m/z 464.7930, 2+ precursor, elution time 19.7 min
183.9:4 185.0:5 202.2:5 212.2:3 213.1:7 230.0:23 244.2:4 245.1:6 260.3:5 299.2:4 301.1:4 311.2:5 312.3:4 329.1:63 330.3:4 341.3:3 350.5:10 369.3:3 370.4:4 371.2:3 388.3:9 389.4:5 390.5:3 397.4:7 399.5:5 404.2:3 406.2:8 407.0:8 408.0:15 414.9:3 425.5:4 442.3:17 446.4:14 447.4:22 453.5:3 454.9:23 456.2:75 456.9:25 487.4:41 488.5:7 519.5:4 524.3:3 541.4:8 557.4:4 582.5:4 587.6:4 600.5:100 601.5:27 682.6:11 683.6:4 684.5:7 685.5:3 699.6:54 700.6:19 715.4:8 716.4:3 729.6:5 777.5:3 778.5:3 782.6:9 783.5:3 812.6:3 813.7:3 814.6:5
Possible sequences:
* NDVIVKIK | near certain
Modified residues: none
Matched intensity: 70%
Backbone bonds with an ion: 7 of 7
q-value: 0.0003
Cleavage: one end was not made by the enzyme
Peak annotations:
mz,ion
600.5,y5
456.2,p-H2O 2+
329.1,b3
699.6,y6
487.4,y4
601.5,y5 isotope
230.0,b2
700.6,y6 isotope
442.3,b4
408.0,y7 2+
682.6,y6-NH3
350.5,y6 2+
388.3,y3
782.6,b7
541.4,b5
488.5,y4 isotope
213.1,b2-NH3
202.2,a2
260.3,y2
814.6,y7
311.2,b3-H2O
683.6,y6-NH3 isotope
582.5,y5-H2O
370.4,y3-H2O
212.2,b2-H2O
783.5,b7 isotope
524.3,b5-NH3

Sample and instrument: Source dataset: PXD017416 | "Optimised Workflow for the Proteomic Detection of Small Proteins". Source organism: Bacillus subtilis subsp. subtilis str. 168. Sample details: strain: 168 trp+; material: cells (intracellular proteins); extract: Arg-C digest; method: LTQ Orbitrap Elite, CID. Which fragmentation method? CID. Fragment tolerance: 0.5 m/z.